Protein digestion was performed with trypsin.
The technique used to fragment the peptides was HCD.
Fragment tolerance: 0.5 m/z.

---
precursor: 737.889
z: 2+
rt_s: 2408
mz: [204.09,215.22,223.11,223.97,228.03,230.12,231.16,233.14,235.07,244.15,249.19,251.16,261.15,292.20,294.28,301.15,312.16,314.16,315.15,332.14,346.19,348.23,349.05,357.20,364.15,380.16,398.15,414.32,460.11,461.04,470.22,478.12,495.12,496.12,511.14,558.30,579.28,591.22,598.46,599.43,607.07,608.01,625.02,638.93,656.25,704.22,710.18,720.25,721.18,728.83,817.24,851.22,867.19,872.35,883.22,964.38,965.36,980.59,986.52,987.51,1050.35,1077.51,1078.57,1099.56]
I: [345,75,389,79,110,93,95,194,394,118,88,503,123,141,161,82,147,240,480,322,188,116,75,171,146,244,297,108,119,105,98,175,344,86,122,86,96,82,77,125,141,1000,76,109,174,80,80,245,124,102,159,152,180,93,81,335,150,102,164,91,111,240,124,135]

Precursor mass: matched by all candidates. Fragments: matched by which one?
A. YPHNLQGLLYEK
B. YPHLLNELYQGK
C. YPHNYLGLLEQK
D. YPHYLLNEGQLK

Option B. b and y ions that find a matching peak: 6 for A, 13 for B, 5 for C and 5 for D.

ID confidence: near certain, 99%
Labelled peaks: y2 204.09 | a2 233.14 | b2 261.15 | y3-H2O 314.16 | y3 332.14 | b3-H2O 380.16 | b3 398.15 | y4-NH3 478.12 | y4 495.12 | y4 isotope 496.12 | b4 511.14 | y5-NH3 591.22 | y10++ or y5 608.01 | a6 710.18 | b6-H2O or y6-NH3 720.25 | p-H2O++ 728.83 | y7 851.22 | b7 867.19 | y8 964.38 | y8 isotope 965.36 | b8 980.59 | y9 1077.51 | y9 isotope 1078.57